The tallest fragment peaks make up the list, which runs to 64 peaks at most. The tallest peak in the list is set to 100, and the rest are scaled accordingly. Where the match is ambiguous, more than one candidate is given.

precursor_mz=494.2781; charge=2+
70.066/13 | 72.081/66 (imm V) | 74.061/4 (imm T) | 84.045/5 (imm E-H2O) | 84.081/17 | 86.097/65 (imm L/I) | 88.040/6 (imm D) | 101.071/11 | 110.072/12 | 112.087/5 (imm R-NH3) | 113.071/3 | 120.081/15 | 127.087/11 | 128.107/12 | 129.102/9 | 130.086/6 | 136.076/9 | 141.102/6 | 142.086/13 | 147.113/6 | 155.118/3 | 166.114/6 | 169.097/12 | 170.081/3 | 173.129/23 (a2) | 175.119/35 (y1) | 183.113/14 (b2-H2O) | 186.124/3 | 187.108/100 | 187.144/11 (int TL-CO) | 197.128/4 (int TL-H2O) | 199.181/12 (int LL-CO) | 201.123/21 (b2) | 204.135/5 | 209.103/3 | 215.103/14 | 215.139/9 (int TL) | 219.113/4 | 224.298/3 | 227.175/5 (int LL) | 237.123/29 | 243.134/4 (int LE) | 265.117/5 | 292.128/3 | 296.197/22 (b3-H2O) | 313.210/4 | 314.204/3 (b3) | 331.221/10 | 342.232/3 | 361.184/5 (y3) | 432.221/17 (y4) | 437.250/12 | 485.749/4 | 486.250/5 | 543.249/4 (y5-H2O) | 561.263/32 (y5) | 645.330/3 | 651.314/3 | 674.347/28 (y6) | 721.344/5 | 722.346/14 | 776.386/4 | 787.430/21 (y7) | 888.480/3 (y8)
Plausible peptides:
1) VTLLEAADR (confident)
PTMs: none; Calculated monoisotopic mass: 986.5397 Da; Error: +2.0 ppm; Neutral mass: 986.542 Da

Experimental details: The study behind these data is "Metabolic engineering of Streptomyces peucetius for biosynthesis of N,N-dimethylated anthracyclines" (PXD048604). Source species: Streptomyces peucetius subsp. caesius. Proteins were digested with trypsin. The measurements used Q Exactive HF as the mass spectrometer and HCD for fragmentation.